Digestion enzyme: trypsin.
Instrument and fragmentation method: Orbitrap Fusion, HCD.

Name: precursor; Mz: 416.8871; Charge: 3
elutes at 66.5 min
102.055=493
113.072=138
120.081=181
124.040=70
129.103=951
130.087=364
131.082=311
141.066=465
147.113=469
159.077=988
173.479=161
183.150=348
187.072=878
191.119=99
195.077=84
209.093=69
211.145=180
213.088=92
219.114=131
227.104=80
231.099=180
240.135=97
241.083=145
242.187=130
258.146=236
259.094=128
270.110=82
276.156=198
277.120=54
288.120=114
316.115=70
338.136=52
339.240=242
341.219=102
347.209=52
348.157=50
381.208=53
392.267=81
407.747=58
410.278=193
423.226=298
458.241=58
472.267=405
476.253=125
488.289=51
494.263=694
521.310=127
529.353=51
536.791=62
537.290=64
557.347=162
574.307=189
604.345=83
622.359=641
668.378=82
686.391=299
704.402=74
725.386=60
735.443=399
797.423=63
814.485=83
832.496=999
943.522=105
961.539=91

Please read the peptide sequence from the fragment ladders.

In neutral form, the 3+ precursor at m/z 416.8871 has a mass of 1247.639 Da.

Here is the y series, read from the C-terminus and starting from water plus a proton (19.018):
y1 147.113: +128.095 = K
y2 276.156: +129.043 = E
y3 423.226: +147.070 = F
y4 494.263: +71.037 = A
y5 622.359: +128.096 = K
y6 735.443: +113.084 = L/I
y7 832.496: +97.053 = P
y8 961.539: +129.043 = E
Interval from the last y ion to the full peptide (MH+): 287.11 = a mass that would fit T + W

b ions, from the N-terminus, starting at a proton (1.007):
b2 159.077: +158.070 = a mass that would fit A + S, or G + T
b3 288.120: +129.043 = E

Putting the steps together: <158.070>EEPLKAFEK. This is not a full sequence. Read L as L or I.

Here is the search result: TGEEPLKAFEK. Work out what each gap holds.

158.070 Da is TG, whose residues add up to 158.069.
Total: 1247.640 Da calculated, 1247.639 Da from the precursor.

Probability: 0.99
Peaks accounted for: immonium E = 102.055; immonium F = 120.081; y1-H2O = 129.103; y1-NH3 = 130.087; a2 = 131.082; b2-H2O = 141.066; y1 = 147.113; b2 = 159.077; PL-CO internal = 183.150; GE internal = 187.072; AF-CO internal = 191.119; EP-H2O internal = 209.093; PL internal = 211.145; AF internal = 219.114; EP internal = 227.104; EE-CO internal = 231.099; EE-H2O internal = 241.083; LK internal = 242.187; y2-H2O = 258.146; EE internal = 259.094; b3-H2O = 270.110; y2 = 276.156; FE internal = 277.120; b3 = 288.120; GEE internal = 316.115; PLK internal = 339.240; KAF internal = 347.209; AFE internal = 348.157; y7-H2O²⁺ = 407.747; PLKA internal = 410.278; y3 = 423.226; y8-H2O²⁺ = 472.267; y4-H2O = 476.253; y4 = 494.263; y9-H2O²⁺ = 536.791; y9-H2O²⁺ iso1 = 537.290; PLKAF internal = 557.347; y10²⁺ = 574.307; y5-H2O = 604.345; y5 = 622.359; PLKAFE internal = 686.391; y6 = 735.443; y7-H2O = 814.485; y7 = 832.496; y8-H2O = 943.522; y8 = 961.539